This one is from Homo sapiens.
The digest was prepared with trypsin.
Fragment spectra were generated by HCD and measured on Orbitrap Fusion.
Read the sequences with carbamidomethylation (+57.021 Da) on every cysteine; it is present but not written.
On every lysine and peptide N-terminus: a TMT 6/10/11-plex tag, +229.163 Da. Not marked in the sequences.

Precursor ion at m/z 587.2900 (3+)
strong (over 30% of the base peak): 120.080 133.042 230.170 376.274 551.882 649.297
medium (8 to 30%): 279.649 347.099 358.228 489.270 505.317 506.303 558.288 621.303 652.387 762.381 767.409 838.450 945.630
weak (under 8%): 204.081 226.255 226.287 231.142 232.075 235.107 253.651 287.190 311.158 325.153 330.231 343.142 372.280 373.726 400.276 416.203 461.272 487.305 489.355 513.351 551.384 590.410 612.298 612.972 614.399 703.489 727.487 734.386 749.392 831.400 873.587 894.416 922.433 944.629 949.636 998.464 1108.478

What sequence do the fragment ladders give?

Precursor m/z 587.2900 at 3+ works out to 1758.848 Da neutral mass.

y series (read from the C-terminus; start 19.018, water plus a proton):
y1 376.274: +357.256 = K(+229.16)
y2 505.317: +129.043 = E
y3 652.387: +147.070 = F
y4 767.409: +115.022 = D
y5 838.450: +71.041 = A
What remains between the final y ion and the whole peptide (MH+)? 921.41 = an open gap

Beginning at a proton (1.007), read the b ions from the N-terminus:
b1 358.228: +357.221 = Q with the terminal +229.16
b2 489.270: +131.042 = M
b3 649.297: +160.027 = C(+57.02)
b4 762.381: +113.084 = L/I
b 1108.478: +346.097 = maybe C(+57.02) + W; order not shown
Mass difference, last b ion to MH+ minus H2O: 633.37 = an open gap

Joining the ladders at b 762.381 and y 838.450: 160.03 = C(+57.02)

Calculated mass 1758.851 Da; matched peptide QMCICADFEK. The steps do not tell L from I, so the letters chosen there are not shown by the ladders.

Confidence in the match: 99%
Fragment matches: 120.08: F immonium, 133.04: C(cam) immonium, 204.08: internal CA-28, 230.17: intact tag, 232.08: internal CA, 330.23: a1, 347.10: internal CAD, 358.23: b1, 376.27: y1, 461.27: a2, 487.31: y2-18, 489.27: b2, 505.32: y2, 621.30: a3, 649.30: b3, 652.39: y3, 734.39: a4, 762.38: b4, 767.41: y4, 838.45: y5, 1108.48: b7